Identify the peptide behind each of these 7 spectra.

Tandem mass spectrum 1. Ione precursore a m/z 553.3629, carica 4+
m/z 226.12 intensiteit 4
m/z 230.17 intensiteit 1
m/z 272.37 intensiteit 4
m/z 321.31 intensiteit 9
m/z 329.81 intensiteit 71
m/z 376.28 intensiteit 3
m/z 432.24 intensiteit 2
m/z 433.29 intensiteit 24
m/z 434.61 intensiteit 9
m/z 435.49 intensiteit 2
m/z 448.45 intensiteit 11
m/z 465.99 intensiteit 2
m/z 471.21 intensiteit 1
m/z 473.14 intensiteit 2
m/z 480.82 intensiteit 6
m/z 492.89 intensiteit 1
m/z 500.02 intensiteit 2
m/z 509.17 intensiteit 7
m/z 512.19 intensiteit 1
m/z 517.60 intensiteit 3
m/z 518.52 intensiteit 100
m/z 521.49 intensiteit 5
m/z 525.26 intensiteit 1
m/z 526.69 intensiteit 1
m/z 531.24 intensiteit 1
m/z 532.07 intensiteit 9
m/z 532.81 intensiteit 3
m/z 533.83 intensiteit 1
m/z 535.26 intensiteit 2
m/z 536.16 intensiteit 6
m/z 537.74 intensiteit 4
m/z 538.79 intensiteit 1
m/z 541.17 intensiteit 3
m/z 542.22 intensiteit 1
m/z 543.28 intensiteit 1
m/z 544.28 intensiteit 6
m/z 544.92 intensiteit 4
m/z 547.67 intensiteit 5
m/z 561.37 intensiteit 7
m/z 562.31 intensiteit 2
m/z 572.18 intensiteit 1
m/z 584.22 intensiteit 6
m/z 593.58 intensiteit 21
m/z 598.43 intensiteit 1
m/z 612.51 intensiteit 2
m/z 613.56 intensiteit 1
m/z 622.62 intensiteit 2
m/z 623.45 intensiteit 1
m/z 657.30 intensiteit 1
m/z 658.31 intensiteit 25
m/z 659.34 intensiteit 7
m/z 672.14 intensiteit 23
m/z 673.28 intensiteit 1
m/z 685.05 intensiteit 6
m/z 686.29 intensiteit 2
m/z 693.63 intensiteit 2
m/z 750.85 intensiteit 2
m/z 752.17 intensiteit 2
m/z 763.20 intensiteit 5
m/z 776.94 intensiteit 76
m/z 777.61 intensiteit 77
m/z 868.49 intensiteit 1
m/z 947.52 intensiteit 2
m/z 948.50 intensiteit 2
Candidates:
- (+229.16)-K(+229.16)K(+229.16)PTTVPLPQGK(+229.16), probability 0.99
Peak identities:
y4^2: 329.81
y1: 376.28
y2: 433.29
y6^2: 434.61
b6^3: 448.45
b8^3: 518.52
b3^2: 521.49
y3-17: 544.28
y3: 561.37
y3 isotope: 562.31
b10^3: 593.58
y4: 658.31
y4 isotope: 659.34
b6^2: 672.14
b8^2: 776.94

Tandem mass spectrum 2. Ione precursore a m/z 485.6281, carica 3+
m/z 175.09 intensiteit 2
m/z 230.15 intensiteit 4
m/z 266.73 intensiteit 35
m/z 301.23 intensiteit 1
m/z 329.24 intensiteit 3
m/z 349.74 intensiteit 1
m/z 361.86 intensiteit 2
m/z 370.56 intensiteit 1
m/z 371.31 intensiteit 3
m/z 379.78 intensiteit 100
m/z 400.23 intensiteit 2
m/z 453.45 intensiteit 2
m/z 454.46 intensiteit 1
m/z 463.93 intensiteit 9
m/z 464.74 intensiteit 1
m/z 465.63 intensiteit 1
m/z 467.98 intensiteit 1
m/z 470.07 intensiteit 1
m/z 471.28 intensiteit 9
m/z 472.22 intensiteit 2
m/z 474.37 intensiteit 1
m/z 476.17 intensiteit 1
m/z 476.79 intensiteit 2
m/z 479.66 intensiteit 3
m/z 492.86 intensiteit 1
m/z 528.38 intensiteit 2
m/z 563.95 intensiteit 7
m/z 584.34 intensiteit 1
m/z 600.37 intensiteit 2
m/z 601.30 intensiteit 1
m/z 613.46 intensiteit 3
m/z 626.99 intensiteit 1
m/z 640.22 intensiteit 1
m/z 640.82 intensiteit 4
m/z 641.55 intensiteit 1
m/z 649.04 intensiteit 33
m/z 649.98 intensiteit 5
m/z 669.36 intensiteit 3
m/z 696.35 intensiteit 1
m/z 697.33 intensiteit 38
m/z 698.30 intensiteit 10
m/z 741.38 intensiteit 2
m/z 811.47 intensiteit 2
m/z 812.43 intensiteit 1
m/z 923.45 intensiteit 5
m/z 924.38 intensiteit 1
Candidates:
- (+229.16)-VAAPEPEK(+229.16)R, probability 0.99
Peak identities:
y2^2: 266.73
b1: 329.24
y4^2: 379.78
b2: 400.23
b3: 471.28
b3 isotope: 472.22
p-18^3: 479.66
y8^2: 563.95
b8^2: 640.82
b5: 697.33
b5 isotope: 698.30
b7: 923.45
b7 isotope: 924.38

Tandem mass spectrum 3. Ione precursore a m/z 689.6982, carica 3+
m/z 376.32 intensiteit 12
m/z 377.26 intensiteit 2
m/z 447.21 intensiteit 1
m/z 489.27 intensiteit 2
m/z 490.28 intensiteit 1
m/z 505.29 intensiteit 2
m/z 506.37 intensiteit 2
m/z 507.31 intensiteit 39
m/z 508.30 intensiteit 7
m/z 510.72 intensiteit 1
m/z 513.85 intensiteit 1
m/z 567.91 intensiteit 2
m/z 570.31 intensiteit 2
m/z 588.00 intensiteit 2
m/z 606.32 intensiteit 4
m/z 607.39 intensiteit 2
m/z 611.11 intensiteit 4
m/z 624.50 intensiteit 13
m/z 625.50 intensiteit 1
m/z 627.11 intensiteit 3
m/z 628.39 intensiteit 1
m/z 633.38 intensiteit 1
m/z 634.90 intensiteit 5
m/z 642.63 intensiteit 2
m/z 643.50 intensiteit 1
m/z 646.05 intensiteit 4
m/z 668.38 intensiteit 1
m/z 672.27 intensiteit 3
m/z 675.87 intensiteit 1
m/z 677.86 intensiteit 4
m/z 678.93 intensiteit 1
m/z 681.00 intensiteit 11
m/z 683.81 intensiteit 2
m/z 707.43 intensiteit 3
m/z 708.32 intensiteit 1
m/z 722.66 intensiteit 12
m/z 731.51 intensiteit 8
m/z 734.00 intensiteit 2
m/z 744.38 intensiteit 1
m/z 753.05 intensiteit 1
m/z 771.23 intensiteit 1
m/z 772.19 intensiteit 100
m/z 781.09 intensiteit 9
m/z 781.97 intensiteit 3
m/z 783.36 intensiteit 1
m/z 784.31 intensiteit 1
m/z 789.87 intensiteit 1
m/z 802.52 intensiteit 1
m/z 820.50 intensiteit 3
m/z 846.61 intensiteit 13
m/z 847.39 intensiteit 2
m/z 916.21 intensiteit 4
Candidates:
- (+229.16)-AGDMESAENILTVMK(+229.16), probability 0.90
Peak identities:
y1: 376.32
y1 isotope: 377.26
y2: 507.31
y2 isotope: 508.30
b9^2: 567.91
y3: 606.32
y9^2 or b10^2: 624.50
b11^2: 681.00
y4: 707.43
y4 isotope: 708.32
b12^2: 731.51
b13-18^2: 772.19
b13^2: 781.09
b14^2 or y13-18^2: 846.61

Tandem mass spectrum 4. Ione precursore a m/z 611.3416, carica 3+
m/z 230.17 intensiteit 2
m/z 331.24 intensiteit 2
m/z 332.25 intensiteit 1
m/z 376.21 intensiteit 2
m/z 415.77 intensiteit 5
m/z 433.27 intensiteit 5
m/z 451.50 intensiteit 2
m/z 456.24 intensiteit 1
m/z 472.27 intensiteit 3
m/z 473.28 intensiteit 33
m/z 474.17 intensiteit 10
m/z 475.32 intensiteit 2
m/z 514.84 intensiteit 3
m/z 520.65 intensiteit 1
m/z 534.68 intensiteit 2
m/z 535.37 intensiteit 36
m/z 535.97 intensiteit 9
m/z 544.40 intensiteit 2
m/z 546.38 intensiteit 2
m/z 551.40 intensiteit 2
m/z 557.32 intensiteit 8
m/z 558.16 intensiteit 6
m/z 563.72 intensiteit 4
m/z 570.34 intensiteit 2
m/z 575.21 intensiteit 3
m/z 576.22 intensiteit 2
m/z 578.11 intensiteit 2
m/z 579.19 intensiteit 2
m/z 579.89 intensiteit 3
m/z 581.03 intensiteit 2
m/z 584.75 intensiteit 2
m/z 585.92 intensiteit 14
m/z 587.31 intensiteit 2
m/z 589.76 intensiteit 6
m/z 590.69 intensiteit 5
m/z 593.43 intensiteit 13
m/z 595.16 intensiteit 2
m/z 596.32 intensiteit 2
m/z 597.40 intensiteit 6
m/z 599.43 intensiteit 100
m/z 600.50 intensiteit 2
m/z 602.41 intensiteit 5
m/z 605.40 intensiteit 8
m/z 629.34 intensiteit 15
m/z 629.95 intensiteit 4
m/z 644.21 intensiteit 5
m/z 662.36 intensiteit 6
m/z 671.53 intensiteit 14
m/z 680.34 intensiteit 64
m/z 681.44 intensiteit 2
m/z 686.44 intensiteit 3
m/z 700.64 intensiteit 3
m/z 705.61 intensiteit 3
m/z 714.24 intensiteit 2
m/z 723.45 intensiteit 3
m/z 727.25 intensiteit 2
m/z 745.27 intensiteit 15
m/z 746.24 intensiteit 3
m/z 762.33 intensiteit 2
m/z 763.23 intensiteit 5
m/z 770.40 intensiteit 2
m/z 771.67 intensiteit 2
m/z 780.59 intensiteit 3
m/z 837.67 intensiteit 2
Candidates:
- (+42.01)-TENSTSTPAAK(+229.16)PK(+229.16), probability 0.99
Peak identities:
y2: 473.28
y6^2: 535.37
b5: 575.21
y7^2: 585.92
y8^2: 629.34
b6: 662.36
b11-18^2 or y9-17^2: 671.53
b11^2 or y9^2: 680.34
y10^2: 723.45
b7-18: 745.27
b7-18 isotope: 746.24
b7: 763.23
y11^2: 780.59

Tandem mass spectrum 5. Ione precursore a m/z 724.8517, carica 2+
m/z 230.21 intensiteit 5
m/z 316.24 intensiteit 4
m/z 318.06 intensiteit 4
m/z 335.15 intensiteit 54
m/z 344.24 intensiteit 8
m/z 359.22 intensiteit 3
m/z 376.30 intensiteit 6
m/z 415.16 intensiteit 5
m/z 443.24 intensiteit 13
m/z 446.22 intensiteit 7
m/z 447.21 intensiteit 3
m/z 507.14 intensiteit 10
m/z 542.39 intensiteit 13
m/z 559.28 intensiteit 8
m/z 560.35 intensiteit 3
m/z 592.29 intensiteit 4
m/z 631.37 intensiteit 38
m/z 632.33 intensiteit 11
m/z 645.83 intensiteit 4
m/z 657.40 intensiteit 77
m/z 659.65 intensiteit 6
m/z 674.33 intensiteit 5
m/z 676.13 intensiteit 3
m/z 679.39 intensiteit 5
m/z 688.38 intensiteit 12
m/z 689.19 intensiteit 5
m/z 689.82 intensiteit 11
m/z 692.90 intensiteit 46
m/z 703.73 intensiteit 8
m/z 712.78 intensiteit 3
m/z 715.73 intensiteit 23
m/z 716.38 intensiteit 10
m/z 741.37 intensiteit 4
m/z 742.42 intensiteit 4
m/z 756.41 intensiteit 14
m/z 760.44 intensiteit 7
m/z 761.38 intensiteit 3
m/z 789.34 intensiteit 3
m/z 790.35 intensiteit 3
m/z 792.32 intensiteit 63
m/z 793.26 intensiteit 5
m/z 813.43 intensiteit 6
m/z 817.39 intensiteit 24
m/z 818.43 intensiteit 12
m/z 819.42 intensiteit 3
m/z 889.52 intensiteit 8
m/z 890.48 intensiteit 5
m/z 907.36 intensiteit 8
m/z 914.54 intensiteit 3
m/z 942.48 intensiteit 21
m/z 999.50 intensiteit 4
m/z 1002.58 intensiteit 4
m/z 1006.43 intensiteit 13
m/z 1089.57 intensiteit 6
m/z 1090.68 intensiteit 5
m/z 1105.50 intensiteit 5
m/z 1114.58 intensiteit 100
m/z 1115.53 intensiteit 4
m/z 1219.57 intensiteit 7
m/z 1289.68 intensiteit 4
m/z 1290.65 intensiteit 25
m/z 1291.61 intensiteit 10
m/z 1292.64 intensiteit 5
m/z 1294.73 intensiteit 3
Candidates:
- (+229.16)-NVVDVGEGDC(+57.02)R, probability 0.99
Peak identities:
a1: 316.24
y2-17: 318.06
y2: 335.15
b1: 344.24
b2: 443.24
y4: 507.14
b3: 542.39
b4: 657.40
p-18^2: 715.73
b5: 756.41
y7: 792.32
y7 isotope: 793.26
b6: 813.43
y8: 907.36
a7: 914.54
b7: 942.48
b8: 999.50
y9: 1006.43
y10: 1105.50
b9: 1114.58
b9 isotope: 1115.53

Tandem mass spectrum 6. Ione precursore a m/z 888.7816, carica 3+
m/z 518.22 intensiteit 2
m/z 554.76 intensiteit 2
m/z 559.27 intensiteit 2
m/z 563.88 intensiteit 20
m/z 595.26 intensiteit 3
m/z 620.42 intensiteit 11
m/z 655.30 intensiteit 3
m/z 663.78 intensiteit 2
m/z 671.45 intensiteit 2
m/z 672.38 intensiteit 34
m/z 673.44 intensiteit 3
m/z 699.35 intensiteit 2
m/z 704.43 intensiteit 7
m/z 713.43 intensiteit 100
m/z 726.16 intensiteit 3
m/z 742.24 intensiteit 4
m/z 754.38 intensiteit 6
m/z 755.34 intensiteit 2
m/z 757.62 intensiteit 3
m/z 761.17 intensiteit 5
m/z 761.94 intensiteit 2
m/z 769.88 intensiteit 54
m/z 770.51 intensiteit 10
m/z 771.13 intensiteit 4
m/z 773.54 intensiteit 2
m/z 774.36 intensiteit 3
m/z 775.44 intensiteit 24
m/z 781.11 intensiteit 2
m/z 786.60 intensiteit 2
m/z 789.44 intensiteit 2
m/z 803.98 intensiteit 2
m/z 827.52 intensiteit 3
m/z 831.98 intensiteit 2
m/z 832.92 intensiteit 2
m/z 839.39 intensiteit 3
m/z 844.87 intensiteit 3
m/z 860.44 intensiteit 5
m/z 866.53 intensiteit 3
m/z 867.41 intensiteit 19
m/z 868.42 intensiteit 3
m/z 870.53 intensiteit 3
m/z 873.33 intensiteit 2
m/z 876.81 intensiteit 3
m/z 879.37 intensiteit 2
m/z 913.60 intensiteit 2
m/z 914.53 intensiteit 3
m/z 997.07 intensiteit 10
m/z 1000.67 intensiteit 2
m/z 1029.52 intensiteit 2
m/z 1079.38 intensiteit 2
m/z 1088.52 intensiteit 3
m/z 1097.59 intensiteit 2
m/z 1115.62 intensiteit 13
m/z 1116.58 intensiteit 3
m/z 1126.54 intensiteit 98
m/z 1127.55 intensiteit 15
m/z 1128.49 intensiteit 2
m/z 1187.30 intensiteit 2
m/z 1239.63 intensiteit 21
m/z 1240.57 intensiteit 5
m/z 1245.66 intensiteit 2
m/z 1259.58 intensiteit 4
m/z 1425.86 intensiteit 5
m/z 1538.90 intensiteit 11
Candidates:
- (+229.16)-SLEIPGSSDPNVIPDGDFSSFVR, probability 0.99
Peak identities:
y10^2: 563.88
y5: 595.26
y11^2: 620.42
b4: 672.38
b4 isotope: 673.44
b12-18^2: 704.43
b12^2: 713.43
y6: 742.24
b13-18^2: 761.17
b13^2: 769.88
y14^2: 775.44
y7-18: 839.39
y8: 914.53
y19^2: 997.07
b8: 1000.67
b9: 1115.62
b9 isotope: 1116.58
y10: 1126.54
y10 isotope: 1127.55
y11: 1239.63
y11 isotope: 1240.57
b22^2: 1245.66
b12: 1425.86
b13: 1538.90

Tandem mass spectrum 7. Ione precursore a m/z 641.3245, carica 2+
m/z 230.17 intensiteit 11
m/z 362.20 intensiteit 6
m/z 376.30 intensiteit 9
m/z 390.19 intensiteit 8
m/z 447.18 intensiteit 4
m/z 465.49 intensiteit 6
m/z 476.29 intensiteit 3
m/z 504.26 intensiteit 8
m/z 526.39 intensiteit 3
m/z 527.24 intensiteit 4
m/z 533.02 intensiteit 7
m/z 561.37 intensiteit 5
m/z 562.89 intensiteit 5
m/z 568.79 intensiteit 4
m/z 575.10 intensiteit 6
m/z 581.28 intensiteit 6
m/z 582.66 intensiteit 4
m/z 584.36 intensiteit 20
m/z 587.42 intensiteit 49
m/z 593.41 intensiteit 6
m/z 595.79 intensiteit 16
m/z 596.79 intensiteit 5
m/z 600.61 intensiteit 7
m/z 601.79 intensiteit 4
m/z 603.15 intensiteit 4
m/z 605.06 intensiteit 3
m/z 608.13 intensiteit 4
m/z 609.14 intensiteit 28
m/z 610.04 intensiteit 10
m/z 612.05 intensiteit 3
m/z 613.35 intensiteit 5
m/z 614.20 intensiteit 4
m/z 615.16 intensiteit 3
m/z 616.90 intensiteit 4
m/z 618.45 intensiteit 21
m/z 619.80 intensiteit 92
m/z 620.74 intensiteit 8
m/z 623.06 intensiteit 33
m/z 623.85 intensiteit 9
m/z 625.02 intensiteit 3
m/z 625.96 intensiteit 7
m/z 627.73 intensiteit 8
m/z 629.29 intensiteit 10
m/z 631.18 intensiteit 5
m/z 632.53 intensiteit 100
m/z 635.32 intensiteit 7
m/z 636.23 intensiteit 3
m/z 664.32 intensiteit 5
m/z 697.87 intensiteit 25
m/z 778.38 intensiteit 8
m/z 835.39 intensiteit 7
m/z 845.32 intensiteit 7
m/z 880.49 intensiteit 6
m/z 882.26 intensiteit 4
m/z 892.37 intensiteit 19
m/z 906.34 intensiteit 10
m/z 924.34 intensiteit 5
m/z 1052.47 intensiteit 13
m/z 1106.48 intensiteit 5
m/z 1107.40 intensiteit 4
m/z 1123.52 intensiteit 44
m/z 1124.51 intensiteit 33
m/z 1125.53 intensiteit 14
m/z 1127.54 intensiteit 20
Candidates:
- (+229.16)-C(+57.02)NC(+57.02)GNAK(+229.16), probability 0.99
Peak identities:
a1: 362.20
y1: 376.30
b1: 390.19
a2: 476.29
b2: 504.26
y3: 561.37
y4: 618.45
p-18^2: 632.53
b3: 664.32
y5: 778.38
b5: 835.39
y6: 892.37
b6: 906.34

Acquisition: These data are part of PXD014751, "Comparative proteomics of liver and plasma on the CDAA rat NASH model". The sample is from Rattus norvegicus. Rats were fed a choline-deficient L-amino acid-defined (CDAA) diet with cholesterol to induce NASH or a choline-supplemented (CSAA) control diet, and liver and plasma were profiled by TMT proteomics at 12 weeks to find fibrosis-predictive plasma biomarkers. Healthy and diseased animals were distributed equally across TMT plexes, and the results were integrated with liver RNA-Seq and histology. The sample: strain: Han Wistar (RjHan:WI); time: 12 weeks on diet; diet: CDAA and CSAA animals mixed in one TMT plex. Digestion: trypsin. Measured on Orbitrap Fusion Lumos (CID). The fragment scans are low resolution (about ±0.5 m/z).